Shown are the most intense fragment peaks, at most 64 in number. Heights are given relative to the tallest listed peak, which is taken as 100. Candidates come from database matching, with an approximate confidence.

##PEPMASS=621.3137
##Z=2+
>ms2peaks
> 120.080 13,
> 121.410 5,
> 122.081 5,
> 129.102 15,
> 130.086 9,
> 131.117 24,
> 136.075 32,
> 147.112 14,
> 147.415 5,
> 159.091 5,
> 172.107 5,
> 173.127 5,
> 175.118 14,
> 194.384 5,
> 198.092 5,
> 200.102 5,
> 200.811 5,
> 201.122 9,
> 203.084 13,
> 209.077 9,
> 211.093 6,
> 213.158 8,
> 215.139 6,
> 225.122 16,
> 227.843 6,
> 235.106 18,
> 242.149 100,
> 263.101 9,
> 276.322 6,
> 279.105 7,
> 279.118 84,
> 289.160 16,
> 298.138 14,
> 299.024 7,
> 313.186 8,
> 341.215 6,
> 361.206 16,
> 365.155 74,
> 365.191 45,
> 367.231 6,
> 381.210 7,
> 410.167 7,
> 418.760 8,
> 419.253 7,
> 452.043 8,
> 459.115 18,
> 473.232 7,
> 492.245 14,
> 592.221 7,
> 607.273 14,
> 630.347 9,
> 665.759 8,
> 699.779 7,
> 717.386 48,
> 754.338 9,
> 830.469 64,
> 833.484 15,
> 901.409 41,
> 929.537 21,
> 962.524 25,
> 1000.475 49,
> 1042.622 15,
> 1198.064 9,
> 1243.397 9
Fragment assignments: y1 +K = 147.112, y3 +VD = 361.206, y4 +M = 492.245, y5 +D = 607.273, y6 +F = 754.338, y7 +F = 901.409, y8 +V = 1000.475, b2 +LQ = 242.149, b3 +V = 341.215, y1-H2O = 129.102, y1-NH3 = 130.086, b2-NH3 = 225.122, int FFD = 410.167, imm. F = 120.080
Shortlist:
* LQVFFDMVDK 99%
Molecular formula: C58H88N12O16S | Intensity explained: 30% | Order taken from the database: L1-Q2, V8-D9

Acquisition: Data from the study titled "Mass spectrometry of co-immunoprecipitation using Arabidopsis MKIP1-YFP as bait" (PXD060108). The biological material was derived from Arabidopsis thaliana. Conditions of this sample: strain: Col-0; extract: anti-YFP co-immunoprecipitate. Proteins were proteolysed with trypsin. The data come from Q Exactive. Where isotope peaks gave a fragment's charge, it was converted to its singly charged m/z.